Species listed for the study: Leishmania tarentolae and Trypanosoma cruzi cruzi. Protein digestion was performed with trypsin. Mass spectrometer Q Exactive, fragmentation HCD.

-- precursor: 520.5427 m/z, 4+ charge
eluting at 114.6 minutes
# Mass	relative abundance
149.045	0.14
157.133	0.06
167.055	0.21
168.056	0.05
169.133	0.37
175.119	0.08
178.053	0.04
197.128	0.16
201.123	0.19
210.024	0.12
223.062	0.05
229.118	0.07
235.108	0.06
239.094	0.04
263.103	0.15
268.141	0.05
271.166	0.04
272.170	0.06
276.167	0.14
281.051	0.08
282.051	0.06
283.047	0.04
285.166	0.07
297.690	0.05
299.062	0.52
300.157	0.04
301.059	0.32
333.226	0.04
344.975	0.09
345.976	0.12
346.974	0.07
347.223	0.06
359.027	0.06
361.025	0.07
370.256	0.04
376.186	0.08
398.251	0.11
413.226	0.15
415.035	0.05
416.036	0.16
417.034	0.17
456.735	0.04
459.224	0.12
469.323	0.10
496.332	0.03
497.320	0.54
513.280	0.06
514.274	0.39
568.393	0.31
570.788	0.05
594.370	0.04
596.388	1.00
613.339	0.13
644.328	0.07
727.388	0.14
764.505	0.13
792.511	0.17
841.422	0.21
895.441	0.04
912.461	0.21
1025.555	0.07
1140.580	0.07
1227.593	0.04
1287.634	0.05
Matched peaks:
int(VP-CO)	169.133
y1	175.119
int(VP)	197.128
int(VT)	201.123
int(DL)	229.118
int(FD-CO)	235.108
int(FD)	263.103
b2-NH3	268.141
y2	276.167
b2	285.166
int(DLA)	300.157
b6^2+	347.223
a3	370.256
int(FDL)	376.186
b3	398.251
y3	413.226
y8^2+	456.735
int(PVFD)	459.224
a4	469.323
b4	497.320
y9^2+	513.280
y4	514.274
a5	568.393
y10^2+	570.788
b5	596.388
y5	613.339
y11^2+	644.328
y6	727.388
b7	792.511
y7	841.422
y8-NH3	895.441
y8	912.461
y9	1025.555
y10	1140.580
y11	1287.634
Rank 1: QRIVVPVFDLANNVTHTR
Posterior probability: 98%
Intensity explained: 65%
Bond coverage: 16 of 17
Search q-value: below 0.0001
Species: Leishmania tarentolae
Measured neutral mass: 2078.142 Da
Order not fixed by the main ion series: Q1-R2